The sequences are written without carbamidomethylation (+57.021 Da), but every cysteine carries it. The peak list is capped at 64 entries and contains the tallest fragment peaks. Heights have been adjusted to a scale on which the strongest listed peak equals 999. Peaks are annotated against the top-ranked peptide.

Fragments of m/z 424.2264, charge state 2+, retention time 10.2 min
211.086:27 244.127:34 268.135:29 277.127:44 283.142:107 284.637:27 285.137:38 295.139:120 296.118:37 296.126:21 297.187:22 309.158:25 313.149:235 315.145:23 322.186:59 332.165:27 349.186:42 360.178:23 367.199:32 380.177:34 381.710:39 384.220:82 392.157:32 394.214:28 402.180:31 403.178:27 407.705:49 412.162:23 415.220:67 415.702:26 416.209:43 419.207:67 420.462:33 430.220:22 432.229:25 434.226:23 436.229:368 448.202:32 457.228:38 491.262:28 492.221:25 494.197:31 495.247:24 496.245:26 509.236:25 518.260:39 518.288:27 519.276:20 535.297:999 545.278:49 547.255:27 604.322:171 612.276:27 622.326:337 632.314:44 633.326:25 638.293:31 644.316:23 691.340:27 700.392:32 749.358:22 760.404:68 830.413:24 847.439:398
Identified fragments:
295.139  b3-18
296.126  b3-17
313.149  b3
322.186  y2
367.199  y6^2
415.220  p-18^2
419.207  y3-17
436.229  y3
509.236  b5-17
535.297  y4
847.439  p
Proposed peptide: NTPVNFR
Confidence: 90%
PTMs: none
Precursor error: +4.1 ppm
Bond coverage: 4 of 6
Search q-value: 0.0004
Protein match: Outer membrane protein beta-barrel domain-containing protein (BKM63_11820, A0A1J7CI25)
Protein positions: 48-54
Organism: Flavobacterium johnsoniae
Measured neutral mass: 846.438 Da

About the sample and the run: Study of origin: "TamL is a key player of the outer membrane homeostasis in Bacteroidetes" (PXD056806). Sample from Flavobacterium johnsoniae. Sample conditions: medium: CYE medium. Peptides were produced with trypsin as the protease. The measurements were made on timsTOF Pro.